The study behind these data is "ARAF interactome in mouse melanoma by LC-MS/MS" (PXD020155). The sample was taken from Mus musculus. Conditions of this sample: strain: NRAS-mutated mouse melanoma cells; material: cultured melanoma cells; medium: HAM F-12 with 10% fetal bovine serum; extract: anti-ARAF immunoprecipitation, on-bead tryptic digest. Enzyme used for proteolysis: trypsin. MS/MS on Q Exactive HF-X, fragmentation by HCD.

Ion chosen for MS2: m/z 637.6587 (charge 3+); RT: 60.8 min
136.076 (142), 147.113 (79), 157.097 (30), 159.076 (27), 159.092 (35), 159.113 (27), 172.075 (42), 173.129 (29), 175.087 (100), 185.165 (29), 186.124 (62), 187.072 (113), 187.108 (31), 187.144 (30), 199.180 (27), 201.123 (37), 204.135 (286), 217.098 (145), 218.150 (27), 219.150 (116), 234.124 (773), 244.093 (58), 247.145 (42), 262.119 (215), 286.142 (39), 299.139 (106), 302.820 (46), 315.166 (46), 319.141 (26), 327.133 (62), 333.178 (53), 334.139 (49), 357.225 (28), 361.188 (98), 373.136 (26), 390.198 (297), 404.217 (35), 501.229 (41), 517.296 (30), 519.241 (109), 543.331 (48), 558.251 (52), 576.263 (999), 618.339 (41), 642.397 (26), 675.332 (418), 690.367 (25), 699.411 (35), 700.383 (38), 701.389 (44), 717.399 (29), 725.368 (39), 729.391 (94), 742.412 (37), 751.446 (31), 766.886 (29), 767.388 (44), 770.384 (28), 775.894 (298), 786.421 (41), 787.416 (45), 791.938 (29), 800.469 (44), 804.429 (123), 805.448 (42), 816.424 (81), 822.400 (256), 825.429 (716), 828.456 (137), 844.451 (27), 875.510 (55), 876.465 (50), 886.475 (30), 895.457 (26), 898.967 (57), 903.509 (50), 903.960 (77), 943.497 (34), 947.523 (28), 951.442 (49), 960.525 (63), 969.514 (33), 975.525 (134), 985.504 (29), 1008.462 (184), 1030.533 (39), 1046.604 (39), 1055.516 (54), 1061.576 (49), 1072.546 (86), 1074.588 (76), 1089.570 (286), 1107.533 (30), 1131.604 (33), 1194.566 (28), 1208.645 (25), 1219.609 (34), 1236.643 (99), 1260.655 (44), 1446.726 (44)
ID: NFVTRVSVGEFVGEGEGK
Probability: 99%
Mods: none; Mass error: +0.5 ppm; Share of listed intensity explained: 74%; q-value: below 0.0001; Protein: Double-stranded RNA-binding protein Staufen homolog 1 (Stau1, Q9Z108); Observed mass: 1909.954 Da; Order not fixed by the main ion series: none
What each peak is: 147.11 -> y1 | 157.10 -> int. VG | 159.08 -> int. GE-CO | 173.13 -> int. VT-CO | 186.12 -> y2-H2O | 187.07 -> int. GE | 187.11 -> y2-NH3 | 201.12 -> int. VT | 204.14 -> y2 | 219.15 -> int. FV-CO | 234.12 -> a2 | 244.09 -> int. GEG | 247.15 -> int. FV | 262.12 -> b2 | 286.14 -> int. VGE | 315.17 -> y3-H2O | 333.18 -> y3 | 334.14 -> int. GEF | 357.23 -> int. VTR | 361.19 -> b3 | 373.14 -> int. GEGE | 390.20 -> y4 | 501.23 -> y5-H2O | 519.24 -> y5 | 558.25 -> y6-H2O | 576.26 -> y6 | 618.34 -> b5 | 675.33 -> y7 | 700.38 -> b6-NH3 | 717.40 -> b6 | 725.37 -> y14++ | 766.89 -> y15-H2O++ | 767.39 -> y15-NH3++ | 775.89 -> y15++ | 786.42 -> b7-H2O | 787.42 -> b7-NH3 | 816.42 -> y16-H2O++ | 822.40 -> y8 | 825.43 -> y16++ | 875.51 -> a8 | 886.48 -> b8-NH3 | 898.97 -> y17++ | 903.51 -> b8 | 943.50 -> b9-NH3 | 951.44 -> y9 | 960.53 -> b9 | 1008.46 -> y10 | 1061.58 -> a10 | 1072.55 -> b10-NH3 | 1089.57 -> b10 | 1107.53 -> y11 | 1194.57 -> y12 | 1208.65 -> a11 | 1219.61 -> b11-NH3 | 1236.64 -> b11